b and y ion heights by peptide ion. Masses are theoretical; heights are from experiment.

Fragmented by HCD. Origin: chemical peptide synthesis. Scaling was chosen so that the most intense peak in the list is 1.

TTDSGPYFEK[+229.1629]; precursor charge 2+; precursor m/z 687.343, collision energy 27
(203.103, 0.220) (b2)
(318.130, 0.180) (b3)
(376.276, 0.540) (y1)
(405.162, 0.180) (b4)
(456.755, 0.830) (y5(2+))
(462.183, 0.200) (b5)
(485.266, 0.320) (y6(2+))
(505.318, 0.910) (y2)
(528.782, 0.130) (y7(2+))
(586.295, 0.190) (y8(2+))
(636.819, 0.080) (y9(2+))
(652.387, 0.940) (y3)
(722.299, 0.090) (b7)
(815.450, 0.210) (y4)
(869.368, 0.060) (b8)
(912.503, 1.000) (y5)
(969.524, 0.540) (y6)
(998.410, 0.040) (b9)
(1056.556, 0.220) (y7)
(1171.583, 0.250) (y8)

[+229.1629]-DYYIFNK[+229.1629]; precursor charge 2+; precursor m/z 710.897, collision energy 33
(345.197, 1.000) (b1)
(376.276, 0.400) (y1)
(490.319, 0.480) (y2)
(508.260, 0.600) (b2)
(637.387, 0.940) (y3)
(671.324, 0.910) (b3)
(750.471, 0.480) (y4)
(784.408, 0.600) (b4)
(913.534, 0.270) (y5)
(931.476, 0.210) (b5)
(1045.519, 0.100) (b6)
(1076.598, 0.270) (y6)

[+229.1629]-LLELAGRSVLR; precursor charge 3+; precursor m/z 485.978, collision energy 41
(175.119, 0.500) (y1)
(288.203, 0.050) (y2)
(315.706, 0.010) (y5(2+))
(343.254, 0.310) (b1)
(344.217, 0.020) (y6(2+))
(379.735, 0.040) (y7(2+))
(387.271, 0.050) (y3)
(436.277, 0.230) (y8(2+))
(456.338, 0.420) (b2)
(474.303, 0.250) (y4)
(491.816, 0.120) (b7(2+))
(500.799, 0.050) (y9(2+))
(535.332, 0.140) (b8(2+))
(584.866, 0.130) (b9(2+))
(585.381, 1.000) (b3)
(641.408, 0.130) (b10(2+))
(687.426, 0.020) (y6)
(698.465, 0.300) (b4)
(758.463, 0.030) (y7)
(769.502, 0.060) (b5)
(826.524, 0.050) (b6)
(871.547, 0.020) (y8)
(1000.590, 0.030) (y9)
(1113.674, 0.020) (y10)